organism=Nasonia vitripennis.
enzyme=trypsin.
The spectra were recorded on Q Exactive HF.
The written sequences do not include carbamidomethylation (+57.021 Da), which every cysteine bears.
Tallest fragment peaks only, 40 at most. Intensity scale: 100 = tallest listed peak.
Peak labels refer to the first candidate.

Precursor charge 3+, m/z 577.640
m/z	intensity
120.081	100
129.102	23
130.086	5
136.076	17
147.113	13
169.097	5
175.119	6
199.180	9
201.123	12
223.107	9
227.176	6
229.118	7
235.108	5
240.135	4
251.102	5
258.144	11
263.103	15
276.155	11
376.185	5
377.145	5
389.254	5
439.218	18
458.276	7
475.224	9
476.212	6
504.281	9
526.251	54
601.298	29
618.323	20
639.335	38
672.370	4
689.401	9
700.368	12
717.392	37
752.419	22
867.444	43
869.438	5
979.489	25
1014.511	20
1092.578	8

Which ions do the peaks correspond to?
147.113 [y1], 276.155 [y2], 439.218 [y3], 526.251 [y4], 639.335 [y5], 752.419 [y6], 867.444 [y7], 1014.511 [y8], 389.254 [b3], 504.281 [b4], 618.323 [b5], 717.392 [b6], 979.489 [b8], 1092.578 [b9], 129.102 [y1-H2O], 130.086 [y1-NH3], 258.144 [y2-H2O], 601.298 [b5-NH3], 700.368 [b6-NH3], 689.401 [a6], 199.180 [int. LL-CO], 201.123 [int. LS], 223.107 [int. SY-CO], 227.176 [int. LL], 229.118 [int. DL], 235.108 [int. FD-CO], 251.102 [int. SY], 263.103 [int. FD], 376.185 [int. LFD], 377.145 [int. FDN], 476.212 [int. FDNV], 120.081 [imm. F], 136.076 [imm. Y]

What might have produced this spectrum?
KLFDNVFDLLSYEK - near certain, 99%

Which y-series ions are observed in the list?
y1, y2, y3, y4, y5, y6, y7 and y8.

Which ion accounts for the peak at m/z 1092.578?
m/z 1092.578, ion b9, the first 9 residues (KLFDNVFDL), charge 1+.

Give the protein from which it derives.
RING-type domain-containing protein (100123136, A0A7M7GBP8), residues 239 to 252.